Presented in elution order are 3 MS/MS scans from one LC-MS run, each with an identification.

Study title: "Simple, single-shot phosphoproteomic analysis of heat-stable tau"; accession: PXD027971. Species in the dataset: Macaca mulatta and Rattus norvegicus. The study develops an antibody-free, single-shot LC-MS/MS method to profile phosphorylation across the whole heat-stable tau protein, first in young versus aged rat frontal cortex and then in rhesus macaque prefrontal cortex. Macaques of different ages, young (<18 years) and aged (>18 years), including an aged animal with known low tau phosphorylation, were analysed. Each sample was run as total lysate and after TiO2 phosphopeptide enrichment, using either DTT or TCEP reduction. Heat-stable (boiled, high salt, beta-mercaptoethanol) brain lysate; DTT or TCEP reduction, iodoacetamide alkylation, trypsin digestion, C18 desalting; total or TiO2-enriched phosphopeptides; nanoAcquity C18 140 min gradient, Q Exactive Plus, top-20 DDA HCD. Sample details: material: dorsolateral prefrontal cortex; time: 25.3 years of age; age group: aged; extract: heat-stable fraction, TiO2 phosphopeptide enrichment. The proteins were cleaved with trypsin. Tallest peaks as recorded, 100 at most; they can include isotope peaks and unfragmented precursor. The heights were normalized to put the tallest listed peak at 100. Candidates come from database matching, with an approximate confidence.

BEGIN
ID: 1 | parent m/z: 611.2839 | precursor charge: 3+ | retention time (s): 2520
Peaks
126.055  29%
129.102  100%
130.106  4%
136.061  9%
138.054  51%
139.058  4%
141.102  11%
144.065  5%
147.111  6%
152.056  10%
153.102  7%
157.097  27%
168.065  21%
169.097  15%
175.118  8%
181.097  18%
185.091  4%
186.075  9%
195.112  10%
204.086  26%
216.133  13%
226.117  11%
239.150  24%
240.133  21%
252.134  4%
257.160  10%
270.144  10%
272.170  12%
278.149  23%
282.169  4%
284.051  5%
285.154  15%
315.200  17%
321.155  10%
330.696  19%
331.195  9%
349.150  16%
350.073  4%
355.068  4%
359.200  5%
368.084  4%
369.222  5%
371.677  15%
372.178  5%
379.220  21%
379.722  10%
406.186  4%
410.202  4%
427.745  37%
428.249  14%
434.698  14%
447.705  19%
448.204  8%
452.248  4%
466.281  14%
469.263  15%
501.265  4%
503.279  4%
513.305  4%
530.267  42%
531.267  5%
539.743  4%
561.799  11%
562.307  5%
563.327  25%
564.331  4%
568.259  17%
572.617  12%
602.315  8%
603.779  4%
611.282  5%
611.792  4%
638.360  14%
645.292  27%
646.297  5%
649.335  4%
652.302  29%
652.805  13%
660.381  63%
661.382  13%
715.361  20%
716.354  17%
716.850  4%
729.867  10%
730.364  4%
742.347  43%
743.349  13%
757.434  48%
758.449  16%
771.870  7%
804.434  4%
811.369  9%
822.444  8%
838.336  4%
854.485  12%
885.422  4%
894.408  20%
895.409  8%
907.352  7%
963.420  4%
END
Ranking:
1) GVQKPAGPSTS[+79.9663]PDGNSPR (95%)
Protein's organism: Macaca mulatta
Marked peaks: 129.102: a2; 742.347: y7; 530.267: y5; 645.292: y6; 157.097: b2; 563.327: b6-H2O; 371.677: y7^2; 285.154: b3; 638.360: b7; 743.349: y7+i; 272.170: y2; 226.117: internal PAG; 257.160: a3; 811.369: y8-H3PO4; 175.118: y1; 822.444: b9; 646.297: y6+i; 359.200: y3; 372.178: y7^2+i; 531.267: y5+i; 611.282: precursor^3; 410.202: internal PAGPS; 282.169: b6-H2O^2; 130.106: a2+i; 406.186: y8-H3PO4^2; 804.434: b9-H2O; 564.331: b6-H2O+i

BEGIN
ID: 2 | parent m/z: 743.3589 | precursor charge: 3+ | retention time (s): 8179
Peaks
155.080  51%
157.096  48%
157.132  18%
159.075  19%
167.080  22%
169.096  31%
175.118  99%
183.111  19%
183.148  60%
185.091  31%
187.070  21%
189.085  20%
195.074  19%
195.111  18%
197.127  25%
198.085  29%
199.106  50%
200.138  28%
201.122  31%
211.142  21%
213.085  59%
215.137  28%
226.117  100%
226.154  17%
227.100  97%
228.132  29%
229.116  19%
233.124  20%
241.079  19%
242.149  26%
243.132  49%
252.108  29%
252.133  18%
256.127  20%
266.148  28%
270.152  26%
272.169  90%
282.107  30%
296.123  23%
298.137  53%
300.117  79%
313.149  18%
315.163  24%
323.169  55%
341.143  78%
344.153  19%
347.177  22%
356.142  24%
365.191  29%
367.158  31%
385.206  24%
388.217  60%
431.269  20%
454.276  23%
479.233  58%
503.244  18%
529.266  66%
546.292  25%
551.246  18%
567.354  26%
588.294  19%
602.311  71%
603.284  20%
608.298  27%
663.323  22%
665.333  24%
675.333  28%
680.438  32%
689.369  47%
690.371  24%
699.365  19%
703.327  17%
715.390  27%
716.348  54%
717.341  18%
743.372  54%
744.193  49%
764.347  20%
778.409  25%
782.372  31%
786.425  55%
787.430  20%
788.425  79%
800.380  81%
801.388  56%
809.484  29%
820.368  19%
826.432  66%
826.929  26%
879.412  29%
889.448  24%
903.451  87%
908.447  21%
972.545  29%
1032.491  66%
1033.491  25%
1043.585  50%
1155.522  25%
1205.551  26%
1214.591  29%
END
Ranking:
1) NLHNPIVQS[+79.9663]LEDLEDQKR (99%)
Marked peaks: 175.118: y1; 903.451: y7; 788.425: y6; 529.266: y4-NH3; 826.432: y14-H3PO4^2; 1032.491: y8; 479.233: b4; 689.369: b6; 228.132: b2; 1214.591: y10-H3PO4; 365.191: b3; 200.138: a2; 675.333: y5; 826.929: y14-H3PO4^2+i; 1033.491: y8+i; 546.292: y4; 690.371: b6+i; 347.177: b3-H2O; 663.323: b11^2; 431.269: y3

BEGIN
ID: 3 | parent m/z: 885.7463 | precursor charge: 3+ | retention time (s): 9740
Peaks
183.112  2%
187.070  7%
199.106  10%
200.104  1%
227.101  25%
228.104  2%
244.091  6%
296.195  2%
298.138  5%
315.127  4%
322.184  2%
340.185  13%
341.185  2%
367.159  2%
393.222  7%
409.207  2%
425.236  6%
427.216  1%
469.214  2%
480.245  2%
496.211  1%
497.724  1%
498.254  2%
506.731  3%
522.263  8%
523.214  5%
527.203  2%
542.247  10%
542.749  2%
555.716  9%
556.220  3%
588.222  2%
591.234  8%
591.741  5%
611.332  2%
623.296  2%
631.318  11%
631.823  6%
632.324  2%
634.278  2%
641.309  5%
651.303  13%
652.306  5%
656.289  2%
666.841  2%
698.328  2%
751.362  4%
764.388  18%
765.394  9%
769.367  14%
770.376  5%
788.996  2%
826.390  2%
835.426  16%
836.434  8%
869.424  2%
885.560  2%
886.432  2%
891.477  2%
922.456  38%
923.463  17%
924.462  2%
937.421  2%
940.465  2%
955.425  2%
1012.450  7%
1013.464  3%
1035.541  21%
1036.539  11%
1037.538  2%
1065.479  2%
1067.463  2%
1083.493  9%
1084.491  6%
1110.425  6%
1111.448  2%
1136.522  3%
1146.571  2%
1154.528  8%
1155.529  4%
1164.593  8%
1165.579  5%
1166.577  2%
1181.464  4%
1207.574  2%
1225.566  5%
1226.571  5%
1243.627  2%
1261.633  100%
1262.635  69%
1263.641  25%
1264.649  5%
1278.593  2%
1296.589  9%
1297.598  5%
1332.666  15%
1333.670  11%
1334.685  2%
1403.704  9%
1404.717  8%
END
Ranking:
1) LS[+79.9663]LESEGAGEGAAAAPELSALEEAFR (95%)
Marked peaks: 1261.633: y11; 1262.635: y11+i; 922.456: y8; 227.101: internal PE; 1263.641: y11+2i; 1035.541: y9; 764.388: y6; 923.463: y8+i; 835.426: y7; 1332.666: y12; 769.367: b8-H3PO4; 651.303: y5; 340.185: internal PEL; 631.318: y11^2; 1333.670: y12+i; 1036.539: y9+i; 199.106: internal PE-CO; 765.394: y6+i; 1403.704: y13; 1083.493: b12-H3PO4; 1296.589: b15-H3PO4; 836.434: y7+i; 522.263: y4; 1164.593: y10; 1404.717: y13+i; 1154.528: b13-H3PO4; 1012.450: b11-H3PO4; 393.222: y3; 187.070: internal EG; 425.236: b4-H3PO4; 631.823: y11^2+i; 244.091: internal GEG; 1110.425: b11; 1084.491: b12-H3PO4+i; 770.376: b8-H3PO4+i; 523.214: b4; 652.306: y5+i; 641.309: b6-H3PO4; 1225.566: b14-H3PO4; 298.138: internal APE; 1226.571: b14-H3PO4+i; 1264.649: y11+3i; 1297.598: b15-H3PO4+i; 315.127: internal EGAG; 1155.529: b13-H3PO4+i; 1181.464: b12; 322.184: y2; 409.207: y7-H2O^2; 826.390: b9-H3PO4; 183.112: b2-H3PO4; 924.462: y8+2i; 296.195: b3-H3PO4; 698.328: b7-H3PO4; 498.254: internal PELSA; 1037.538: y9+2i; 1243.627: y11-H2O; 955.425: b10-H3PO4; 228.104: internal PE+i; 341.185: internal PEL+i; 1146.571: y10-H2O; 666.841: y12^2; 634.278: y5-NH3; 611.332: internal PELSAL; 632.324: y11^2+2i; 427.216: internal PELS